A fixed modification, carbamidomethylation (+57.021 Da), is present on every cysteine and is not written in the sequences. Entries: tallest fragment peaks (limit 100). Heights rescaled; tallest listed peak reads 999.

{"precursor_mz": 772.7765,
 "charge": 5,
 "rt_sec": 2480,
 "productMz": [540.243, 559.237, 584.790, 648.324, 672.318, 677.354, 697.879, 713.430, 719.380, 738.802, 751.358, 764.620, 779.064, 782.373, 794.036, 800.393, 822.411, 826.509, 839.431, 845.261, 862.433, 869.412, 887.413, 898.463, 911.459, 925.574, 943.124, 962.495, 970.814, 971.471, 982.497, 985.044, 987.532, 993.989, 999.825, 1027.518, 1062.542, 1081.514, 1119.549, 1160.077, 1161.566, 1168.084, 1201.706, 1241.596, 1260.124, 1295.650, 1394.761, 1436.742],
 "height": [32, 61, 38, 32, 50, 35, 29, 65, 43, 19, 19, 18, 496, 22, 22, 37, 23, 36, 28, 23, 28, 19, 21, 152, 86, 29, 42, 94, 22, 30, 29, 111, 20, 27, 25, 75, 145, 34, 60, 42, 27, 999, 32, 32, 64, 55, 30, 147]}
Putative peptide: SAAEEALQSFSGVTM[Oxidation]PNAEQPFRLNWASFSTGEKR (0.90)
Formula: C168H255N47O56S
Theoretical neutral mass: 3858.8272 Da
Precursor error: +4.9 ppm
Matched intensity: 67%
Bonds covered: 14 of 34
Assigned peaks: {"int. PNAEQ": 540.243, "b6+": 559.237, "y10++": 584.790, "b7+": 672.318, "y6+": 677.354, "y20+++": 779.064, "b8-H2O+": 782.373, "b8+": 800.393, "b9-H2O+": 869.412, "b9+": 887.413, "y15++": 898.463, "y8+": 911.459, "y16++": 962.495, "y9+": 982.497, "y18++": 1062.542, "y19++": 1119.549, "y20++": 1168.084, "y21++": 1241.596}

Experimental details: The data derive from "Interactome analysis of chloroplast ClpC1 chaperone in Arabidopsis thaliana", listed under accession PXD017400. Sample source (organism): Arabidopsis thaliana. Digestion enzyme: trypsin. Measurements were performed with Q Exactive as the instrument.